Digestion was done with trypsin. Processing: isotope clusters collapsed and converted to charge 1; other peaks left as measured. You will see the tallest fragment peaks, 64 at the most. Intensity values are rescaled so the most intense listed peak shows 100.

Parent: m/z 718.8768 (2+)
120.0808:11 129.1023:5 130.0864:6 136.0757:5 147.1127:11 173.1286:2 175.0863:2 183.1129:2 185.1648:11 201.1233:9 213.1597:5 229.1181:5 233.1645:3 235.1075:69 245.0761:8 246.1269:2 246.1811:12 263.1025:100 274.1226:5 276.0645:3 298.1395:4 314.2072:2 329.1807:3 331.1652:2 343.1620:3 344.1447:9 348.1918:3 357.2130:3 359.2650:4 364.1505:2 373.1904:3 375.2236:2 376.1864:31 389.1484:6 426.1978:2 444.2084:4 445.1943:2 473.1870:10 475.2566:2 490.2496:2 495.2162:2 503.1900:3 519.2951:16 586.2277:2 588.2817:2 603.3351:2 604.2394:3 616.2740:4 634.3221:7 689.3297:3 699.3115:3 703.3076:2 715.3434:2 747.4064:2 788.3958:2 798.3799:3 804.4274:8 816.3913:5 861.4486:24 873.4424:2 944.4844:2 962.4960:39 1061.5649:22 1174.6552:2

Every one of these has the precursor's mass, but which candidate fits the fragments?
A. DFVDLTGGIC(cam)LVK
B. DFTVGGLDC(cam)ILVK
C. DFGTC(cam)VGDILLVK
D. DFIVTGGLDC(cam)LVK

DFIVTGGLDC(cam)LVK, listed as D. The counts of b and y ions that match are 6 for A, 7 for B, 5 for C and 14 for D.

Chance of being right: 0.99
Matched peaks: y1 (147.11), y2 (246.18), y3 (359.27), y4 (519.30), y5 (634.32), y6 (747.41), y7 (804.43), y8 (861.45), y9 (962.50), y10 (1061.56), y11 (1174.66), b2 (263.10), b3 (376.19), b4 (475.26), y1-H2O (129.10), y1-NH3 (130.09), y9-H2O (944.48), a2 (235.11), a3 (348.19), int VT-CO (173.13), int VT-H2O (183.11), int IV-CO (185.16), int VT (201.12), int IV (213.16), int LD (229.12), int C(cam)L-CO (246.13), int C(cam)L (274.12), int DC(cam) (276.06), int IVT (314.21), int TGGL (329.18), int GGLD (343.16), int C(cam)LV (373.19), int LDC(cam) (389.15), imm(F) (120.08)